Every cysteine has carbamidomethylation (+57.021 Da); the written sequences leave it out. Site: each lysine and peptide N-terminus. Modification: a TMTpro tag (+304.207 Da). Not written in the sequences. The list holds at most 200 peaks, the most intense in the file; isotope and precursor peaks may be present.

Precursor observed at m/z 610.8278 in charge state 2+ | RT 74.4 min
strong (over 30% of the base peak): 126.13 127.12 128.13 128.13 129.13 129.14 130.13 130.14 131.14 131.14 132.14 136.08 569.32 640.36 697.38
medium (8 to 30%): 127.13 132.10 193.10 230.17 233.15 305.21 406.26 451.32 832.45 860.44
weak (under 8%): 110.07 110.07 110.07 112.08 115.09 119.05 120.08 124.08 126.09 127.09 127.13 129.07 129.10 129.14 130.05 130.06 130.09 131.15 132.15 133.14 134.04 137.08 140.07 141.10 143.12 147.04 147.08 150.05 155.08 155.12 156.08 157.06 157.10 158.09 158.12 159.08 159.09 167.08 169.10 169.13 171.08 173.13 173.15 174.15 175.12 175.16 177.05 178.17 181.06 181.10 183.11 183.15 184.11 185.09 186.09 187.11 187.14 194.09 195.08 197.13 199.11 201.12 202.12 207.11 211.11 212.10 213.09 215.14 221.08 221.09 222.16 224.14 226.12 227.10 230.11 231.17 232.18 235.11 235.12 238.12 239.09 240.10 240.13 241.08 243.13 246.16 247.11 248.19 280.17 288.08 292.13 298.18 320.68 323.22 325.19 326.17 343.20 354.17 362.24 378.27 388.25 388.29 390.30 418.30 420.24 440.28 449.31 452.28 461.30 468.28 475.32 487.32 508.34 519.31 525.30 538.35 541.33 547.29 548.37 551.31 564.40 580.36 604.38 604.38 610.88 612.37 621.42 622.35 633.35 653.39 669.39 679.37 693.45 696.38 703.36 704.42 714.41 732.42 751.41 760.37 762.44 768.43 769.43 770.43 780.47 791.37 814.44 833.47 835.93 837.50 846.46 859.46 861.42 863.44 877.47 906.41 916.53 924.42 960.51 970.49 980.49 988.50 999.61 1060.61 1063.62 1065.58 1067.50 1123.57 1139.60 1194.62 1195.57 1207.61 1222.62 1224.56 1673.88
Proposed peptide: TYAGYQTL - 0.98
Mods: only the fixed ones
Formula: C50[13C]7H86N10[15N]2O17
Theoretical neutral mass: 1219.6409 Da
Precursor error: +0.1 ppm
Share of listed intensity explained: 76%
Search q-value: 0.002
Observed mass: 1219.641 Da
Stretches of unproven order: T7-L8
Peak labels: b4 at 697.38, imm Y at 136.08, tag reporter at 129.13, tag reporter at 130.13, tag reporter at 128.13, tag reporter at 132.14, tag reporter at 128.13, tag reporter at 131.14, tag reporter at 129.14, tag reporter at 130.14, tag reporter at 131.14, b3 at 640.36, tag reporter at 127.12, tag reporter at 126.13, b2 at 569.32, tag reporter at 127.13, a5 at 832.45, b1 at 406.26, y2 at 233.15, b5 at 860.44, intact tag at 305.21, internal-GY-CO at 193.10, y2-H2O at 215.14, a2 at 541.33, internal-QT-H2O at 212.10, y3-H2O at 343.20, internal-YQ at 292.13, b2-H2O at 551.31, b6 at 988.50, a1 at 378.27, a4 at 669.39, internal-QT at 230.11, internal-GY at 221.09, b4-H2O at 679.37, b3-H2O at 622.35, tag reporter at 132.15, tag reporter at 133.14, internal-AG at 129.07, a6 at 960.51, imm Y 13C at 137.08, tag reporter at 129.14, tag reporter at 131.15, internal-QT-CO at 202.12, internal-YA at 235.11, tag reporter at 127.13, internal-YA-CO at 207.11, b6-H2O at 970.49

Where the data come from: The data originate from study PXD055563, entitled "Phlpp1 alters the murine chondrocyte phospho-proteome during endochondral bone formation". Taxon: Mus musculus. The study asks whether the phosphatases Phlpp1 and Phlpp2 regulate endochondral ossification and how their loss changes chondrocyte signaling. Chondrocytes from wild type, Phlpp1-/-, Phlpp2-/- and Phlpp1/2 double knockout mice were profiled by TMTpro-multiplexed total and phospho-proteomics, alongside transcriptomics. The sample: material: chondrocytes; extract: total protein (unenriched); fraction: 01. Peptides were produced with trypsin as the protease. Tandem mass spectra were obtained on Orbitrap Fusion Lumos.